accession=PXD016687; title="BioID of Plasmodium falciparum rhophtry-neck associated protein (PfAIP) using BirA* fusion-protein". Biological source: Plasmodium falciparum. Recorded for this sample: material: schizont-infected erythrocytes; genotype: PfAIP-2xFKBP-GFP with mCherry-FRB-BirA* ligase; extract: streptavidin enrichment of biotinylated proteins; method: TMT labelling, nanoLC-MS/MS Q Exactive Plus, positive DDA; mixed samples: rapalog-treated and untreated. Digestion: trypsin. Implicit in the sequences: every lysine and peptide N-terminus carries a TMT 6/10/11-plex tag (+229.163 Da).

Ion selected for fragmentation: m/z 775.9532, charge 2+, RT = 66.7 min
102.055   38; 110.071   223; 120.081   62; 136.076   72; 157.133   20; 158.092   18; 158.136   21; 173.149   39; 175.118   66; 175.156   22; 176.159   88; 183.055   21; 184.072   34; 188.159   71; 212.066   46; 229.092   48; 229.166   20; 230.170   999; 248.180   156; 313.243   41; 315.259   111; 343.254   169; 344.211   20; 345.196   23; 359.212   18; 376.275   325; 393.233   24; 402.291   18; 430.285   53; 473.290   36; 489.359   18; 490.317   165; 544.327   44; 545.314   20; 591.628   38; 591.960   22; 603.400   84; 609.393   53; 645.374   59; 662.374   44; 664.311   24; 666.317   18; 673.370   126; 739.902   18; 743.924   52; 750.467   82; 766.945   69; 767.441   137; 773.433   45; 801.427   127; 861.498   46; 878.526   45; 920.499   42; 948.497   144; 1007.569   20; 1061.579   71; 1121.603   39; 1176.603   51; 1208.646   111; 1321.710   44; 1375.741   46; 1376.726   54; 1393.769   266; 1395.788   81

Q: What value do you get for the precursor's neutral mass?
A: Neutral mass = 2 × (m/z − 1.00728) = 1549.892 Da.

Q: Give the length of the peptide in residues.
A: Residue count: 9.

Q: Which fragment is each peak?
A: 230.170 -> cleaved tag, 376.275 -> y1, 343.254 -> b1, 490.317 -> y2, 948.497 -> b6, 767.441 -> p-NH3^2, 801.427 -> b5, 673.370 -> b4, 315.259 -> a1, 1208.646 -> y8, 603.400 -> y3, 750.467 -> y4, 1061.579 -> b7, 766.945 -> p-H2O^2, 120.081 -> F immonium, 645.374 -> a4, 430.285 -> b2, 861.498 -> y5-NH3, 878.526 -> y5, 773.433 -> a5, 544.327 -> b3, 920.499 -> a6, 1121.603 -> y7, 102.055 -> E immonium, 473.290 -> y2-NH3, 1007.569 -> y6, 402.291 -> a2

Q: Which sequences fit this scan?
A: LSNEQFINK (confidence 99%)

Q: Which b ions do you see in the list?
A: b1, b2, b3, b4, b5, b6 and b7.

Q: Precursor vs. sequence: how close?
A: +3.1 ppm, based on a calculated m/z of 775.9508.

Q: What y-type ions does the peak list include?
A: y1, y2, y3, y4, y5, y6, y7 and y8.

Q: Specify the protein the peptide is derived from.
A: Merozoite surface protein MSA180 (PF3D7_1014100, Q8IJQ4), residues 1225 to 1233.